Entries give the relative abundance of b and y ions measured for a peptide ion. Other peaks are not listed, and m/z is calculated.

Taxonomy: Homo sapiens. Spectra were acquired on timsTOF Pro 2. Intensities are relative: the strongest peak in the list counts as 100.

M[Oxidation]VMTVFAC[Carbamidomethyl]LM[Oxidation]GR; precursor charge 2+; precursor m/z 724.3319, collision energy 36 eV
BEGIN PEAKS
378.152:100 "b3"
479.199:42 "b4"
578.268:27 "b5"
652.291:14 "y5"
723.328:47 "y6"
870.396:60 "y7"
1201.553:48 "y10"
1300.621:49 "y11"
END PEAKS

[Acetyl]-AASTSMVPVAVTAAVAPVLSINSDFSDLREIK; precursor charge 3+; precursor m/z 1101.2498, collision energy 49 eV
BEGIN PEAKS
272.124:56 "b3"
373.172:66 "b4"
389.239:15 "y3"
460.204:100 "b5"
545.341:44 "y4"
591.244:12 "b6"
658.425:27 "y5"
690.313:55 "b7"
952.510:55 "y17²⁺"
1073.081:52 "y20²⁺"
1208.658:33 "y23²⁺"
1209.611:29 "y10"
1299.661:44 "b14"
1306.718:70 "y25²⁺"
1323.654:26 "y11"
1356.253:71 "y26²⁺"
1421.773:46 "y27²⁺"
1465.289:96 "y28²⁺"
1523.770:13 "y13"
END PEAKS

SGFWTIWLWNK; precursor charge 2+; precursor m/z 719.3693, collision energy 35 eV
BEGIN PEAKS
261.156:74 "y2"
292.129:93 "b3"
447.235:67 "y3"
478.208:52 "b4"
560.319:90 "y4"
579.256:65 "b5"
746.398:100 "y5"
859.482:42 "y6"
960.530:84 "y7"
991.504:14 "b8"
1146.609:62 "y8"
END PEAKS

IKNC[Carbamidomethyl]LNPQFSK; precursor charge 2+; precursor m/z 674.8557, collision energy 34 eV
BEGIN PEAKS
242.186:20 "b2"
356.229:16 "b3"
381.213:19 "y3"
509.272:15 "y4"
516.260:64 "b4"
606.325:100 "y5"
629.344:32 "b5"
720.367:42 "y6"
743.387:61 "b6"
833.452:49 "y7"
840.440:22 "b7"
968.498:27 "b8"
993.482:28 "y8"
1107.525:49 "y9"
1115.567:17 "b9"
1202.599:8 "b10"
1235.620:7 "y10"
END PEAKS

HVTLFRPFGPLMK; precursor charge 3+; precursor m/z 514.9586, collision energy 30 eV
BEGIN PEAKS
237.135:56 "b2"
278.153:100 "y2"
338.182:27 "b3"
377.722:48 "b6²⁺"
499.782:35 "b8²⁺"
528.293:50 "b9²⁺"
545.312:7 "y5"
576.819:48 "b10²⁺"
598.335:14 "b5"
603.347:72 "y10²⁺"
633.361:16 "b11²⁺"
653.871:24 "y11²⁺"
692.380:7 "y6"
703.405:37 "y12²⁺"
789.433:20 "y7"
1055.578:29 "b9"
1092.602:7 "y9"
END PEAKS

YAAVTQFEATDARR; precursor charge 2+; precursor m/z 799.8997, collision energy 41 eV
BEGIN PEAKS
235.108:41 "b2"
306.145:48 "b3"
402.257:68 "y3"
405.213:100 "b4"
506.261:45 "b5"
618.332:23 "y5"
689.369:23 "y6"
818.411:11 "y7"
910.430:52 "b8"
965.480:39 "y8"
1093.538:46 "y9"
1194.586:21 "y10"
1197.542:50 "b11"
1424.680:31 "b13"
END PEAKS

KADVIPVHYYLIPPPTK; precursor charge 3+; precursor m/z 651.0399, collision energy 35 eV
BEGIN PEAKS
315.166:17 "b3"
345.213:19 "y3"
430.753:52 "b8²⁺"
442.266:15 "y4"
512.285:39 "b9²⁺"
527.319:27 "b5"
539.319:100 "y5"
546.310:20 "y9²⁺"
593.816:18 "b10²⁺"
614.840:11 "y10²⁺"
624.372:5 "b6"
650.358:24 "b11²⁺"
652.403:29 "y6"
664.374:16 "y11²⁺"
706.900:5 "b12²⁺"
723.440:27 "b7"
765.487:17 "y7"
928.550:5 "y8"
1023.562:11 "b9"
1091.614:10 "y9"
1186.625:14 "b10"
1228.672:19 "y10"
1299.710:10 "b11"
1412.794:18 "b12"
1424.794:7 "y12"
END PEAKS